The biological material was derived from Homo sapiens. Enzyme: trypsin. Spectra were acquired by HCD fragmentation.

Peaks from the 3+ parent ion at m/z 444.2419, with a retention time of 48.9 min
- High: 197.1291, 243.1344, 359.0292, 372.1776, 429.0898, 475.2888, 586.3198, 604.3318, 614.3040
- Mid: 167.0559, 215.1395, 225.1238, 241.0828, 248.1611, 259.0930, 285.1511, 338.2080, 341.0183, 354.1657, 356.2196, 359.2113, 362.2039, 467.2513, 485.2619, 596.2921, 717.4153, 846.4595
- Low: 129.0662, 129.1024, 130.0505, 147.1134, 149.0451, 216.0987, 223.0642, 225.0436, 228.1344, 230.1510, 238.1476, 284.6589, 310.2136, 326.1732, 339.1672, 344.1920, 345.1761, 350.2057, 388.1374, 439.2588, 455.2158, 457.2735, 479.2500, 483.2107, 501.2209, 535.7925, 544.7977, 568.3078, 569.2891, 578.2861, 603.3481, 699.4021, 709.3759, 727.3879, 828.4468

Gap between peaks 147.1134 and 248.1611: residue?
Observed difference: 101.0477. Matching residue: threonine (T). Residue mass: 101.0477.

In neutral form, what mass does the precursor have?
Neutral mass = 3 × (m/z − 1.00728) = 1329.704 Da.

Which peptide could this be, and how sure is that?
EILEELQ[+0.9840]LNTK
How sure: confident

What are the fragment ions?
604.3318  y5
475.2888  y4
243.1344  b2
586.3198  y5-H2O
372.1776  int. LEE
614.3040  b5
362.2039  y3
215.1395  a2
338.2080  b3-H2O
485.2619  b4
467.2513  b4-H2O
259.0930  int. EE
717.4153  y6
248.1611  y2
596.2921  b5-H2O
846.4595  y7
225.1238  b2-H2O
359.2113  y6++
354.1657  int. LEE-H2O
356.2196  b3
241.0828  int. EE-H2O
501.2209  int. EELQ[+0.9840]
345.1761  y3-NH3
457.2735  y4-H2O
727.3879  b6
147.1134  y1
828.4468  y7-H2O
544.7977  y9++
699.4021  y6-H2O
238.1476  y4++
344.1920  y3-H2O
129.1024  y1-H2O
230.1510  y2-H2O
350.2057  y6-H2O++
535.7925  y9-H2O++
479.2500  y8-H2O++
228.1344  int. LN
709.3759  b6-H2O
216.0987  int. NT

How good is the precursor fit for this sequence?
The calculated value is m/z 444.2415, and the resulting error is +0.8 ppm.

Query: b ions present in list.
b2, b3, b4, b5 and b6.

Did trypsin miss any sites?
No, none.

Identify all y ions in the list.
y1, y2, y3, y4, y5, y6, y7 and y9.